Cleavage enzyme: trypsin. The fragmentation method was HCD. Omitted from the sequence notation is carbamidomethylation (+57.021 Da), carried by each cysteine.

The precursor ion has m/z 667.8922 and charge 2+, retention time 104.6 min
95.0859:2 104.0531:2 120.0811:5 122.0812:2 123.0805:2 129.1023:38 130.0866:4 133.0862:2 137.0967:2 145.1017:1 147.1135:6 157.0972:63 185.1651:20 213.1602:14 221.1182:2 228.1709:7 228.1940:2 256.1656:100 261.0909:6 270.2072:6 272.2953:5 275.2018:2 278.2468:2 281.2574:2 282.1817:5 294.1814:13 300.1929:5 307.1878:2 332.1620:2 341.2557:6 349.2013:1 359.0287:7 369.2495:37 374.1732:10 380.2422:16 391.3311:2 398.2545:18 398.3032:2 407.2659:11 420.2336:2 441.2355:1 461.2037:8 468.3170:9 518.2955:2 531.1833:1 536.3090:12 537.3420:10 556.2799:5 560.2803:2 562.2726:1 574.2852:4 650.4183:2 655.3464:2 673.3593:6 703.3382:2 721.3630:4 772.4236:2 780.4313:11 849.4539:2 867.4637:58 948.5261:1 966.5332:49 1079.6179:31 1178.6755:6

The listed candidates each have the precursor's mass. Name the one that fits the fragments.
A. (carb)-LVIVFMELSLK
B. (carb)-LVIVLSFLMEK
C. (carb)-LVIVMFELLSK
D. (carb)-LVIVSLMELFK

Candidate D. Matched b and y ions stand at 9 for A, 9 for B, 9 for C and 13 for D.

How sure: 99%
Labelled peaks:
256.1656 → b2
157.0972 → b1
867.4637 → y7
966.5332 → y8
129.1023 → a1
369.2495 → b3
1079.6179 → y9
185.1651 → int(VI-CO)
213.1602 → int(VI)
294.1814 → y2
536.3090 → y4
780.4313 → y6
407.2659 → y3
537.3420 → b5-H2O
374.1732 → int(LME)
468.3170 → b4
461.2037 → int(SLME)
228.1709 → a2
1178.6755 → y10
261.0909 → int(ME)
147.1135 → y1
341.2557 → a3
282.1817 → int(IVS-H2O)
120.0811 → imm. F
300.1929 → int(IVS)
130.0866 → y1-NH3
104.0531 → imm. M
650.4183 → b6-H2O
518.2955 → y4-H2O
332.1620 → int(SLM)
849.4539 → y7-H2O
948.5261 → y8-H2O